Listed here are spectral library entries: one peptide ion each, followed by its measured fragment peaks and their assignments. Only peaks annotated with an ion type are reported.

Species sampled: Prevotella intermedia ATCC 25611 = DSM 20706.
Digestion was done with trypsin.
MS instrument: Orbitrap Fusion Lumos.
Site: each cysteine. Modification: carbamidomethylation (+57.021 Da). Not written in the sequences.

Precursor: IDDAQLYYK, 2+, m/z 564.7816
84.044  7% immonium Q-NH3, 84.080  11% immonium K-NH3, 86.096  100% immonium L/I, 129.102  28% y1-H2O, 130.086  14% y1-NH3,
136.075  30% immonium Y, 147.113  38% y1, 201.123  31% a2, 229.118  17% b2, 310.176  17% y2,
315.130  15% int DAQ, 428.216  11% int DAQL, 473.239  13% y3, 785.414  11% y6, 900.446  31% y7,
1015.472  50% y8
Probability: 0.99